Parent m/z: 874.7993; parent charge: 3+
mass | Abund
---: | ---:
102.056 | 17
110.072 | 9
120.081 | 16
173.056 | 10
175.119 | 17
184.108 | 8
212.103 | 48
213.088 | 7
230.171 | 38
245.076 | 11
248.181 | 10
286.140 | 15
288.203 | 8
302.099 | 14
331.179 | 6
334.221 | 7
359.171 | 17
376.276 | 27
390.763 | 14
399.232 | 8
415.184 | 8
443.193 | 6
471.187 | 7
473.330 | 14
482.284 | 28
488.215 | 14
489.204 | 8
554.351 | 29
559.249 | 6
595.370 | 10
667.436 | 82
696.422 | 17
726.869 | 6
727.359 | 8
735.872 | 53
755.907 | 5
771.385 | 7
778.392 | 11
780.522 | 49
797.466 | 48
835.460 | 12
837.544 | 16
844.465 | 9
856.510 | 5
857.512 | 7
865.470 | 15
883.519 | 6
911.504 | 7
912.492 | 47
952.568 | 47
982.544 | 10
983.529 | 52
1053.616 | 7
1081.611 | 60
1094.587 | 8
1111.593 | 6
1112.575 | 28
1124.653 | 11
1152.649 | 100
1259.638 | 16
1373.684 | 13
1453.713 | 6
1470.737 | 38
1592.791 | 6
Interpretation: (+229.16)-PGGLLLGDEAPNFEAN(+0.98)TTIGHIR, probability 99%
Modifications: a TMT 6/10/11-plex tag on the N-terminus and deamidation on N16; Monoisotopic mass: 2621.3652 Da; Error: +4.1 ppm; Intensity explained: 83%; Cleavages seen: 18 of 22; Source protein: Peroxiredoxin-6 (Prdx6, O35244); Position in protein: 2-24; Order not fixed by the main ion series: P1-L4, G20-H21
Peak identities:
1152.649,b10
667.436,b5
1081.611,b9
735.872,y13^2+
983.529,y9
780.522,b6
797.466,y7
212.103,internal PN
952.568,b8
912.492,y8
230.171,tag ion
1470.737,y13
554.351,b4
1112.575,y10
482.284,y4
359.171,internal PNF
696.422,y6
102.056,imm(E)
175.119,y1
1259.638,y11
837.544,b7
120.081,imm(F)
286.140,internal LGD
488.215,internal PNFE
302.099,internal GDE
1373.684,y12
1124.653,a10
245.076,internal DE
595.370,y5
173.056,internal GD
110.072,imm(H)
727.359,y13-NH3^2+
415.184,internal LGDE
184.108,internal PN-CO
399.232,y7^2+
288.203,y2
1053.616,a9
771.385,y14^2+
1453.713,y13-NH3
559.249,internal PNFEA
726.869,y13-H2O^2+

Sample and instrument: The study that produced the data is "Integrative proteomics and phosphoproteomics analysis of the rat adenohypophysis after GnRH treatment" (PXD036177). Sample from Rattus norvegicus. Sample conditions: material: adenohypophysis; multiplexed conditions: negative control and GnRH (gonadorelin) treated. Digest: trypsin. Fragmentation was carried out by HCD, with Q Exactive HF as the instrument.